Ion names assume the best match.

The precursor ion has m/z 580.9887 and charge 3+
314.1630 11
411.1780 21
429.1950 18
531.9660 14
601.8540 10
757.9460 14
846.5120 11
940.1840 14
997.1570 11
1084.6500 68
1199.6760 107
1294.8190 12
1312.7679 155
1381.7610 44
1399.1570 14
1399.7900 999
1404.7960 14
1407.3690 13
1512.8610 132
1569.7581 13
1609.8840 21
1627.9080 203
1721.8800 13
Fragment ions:
1084.6500: y10
1199.6760: y11
1312.7679: y12
1399.7900: y13
1512.8610: y14
1627.9080: y15
429.1950: b4
1609.8840: y15-H2O
Candidate: [+42.0106]-ADISLDELIRKRGAAA, probability 90%
Modifications: acetylation on the N-terminus
Theoretical neutral mass: 1739.9530 Da
Mass error: -5.0 ppm
Source protein: Polymerase delta-interacting protein 3 (POLDIP3, Q9BY77)
Residues: 2-17
Taxon: Homo sapiens
Measured neutral mass: 1739.944 Da

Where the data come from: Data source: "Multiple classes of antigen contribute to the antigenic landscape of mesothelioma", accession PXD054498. Species: Homo sapiens. Pleural effusion cells lysed; HLA class I complexes immunoprecipitated with W6/32 on Protein A resin, eluted with 10% acetic acid, filtered through a 5 kDa cutoff; Evosep One Whisper 20 SPD, timsTOF Pro 2 DDA with iRT peptides. Sample details: material: pleural effusion cells; clinical group: epithelioid malignant pleural mesothelioma; extract: HLA class I peptides (W6/32 immunoprecipitation). The peptides were not produced by a protease digestion step. What were the spectra measured on? Bruker Daltonics timsTOF series.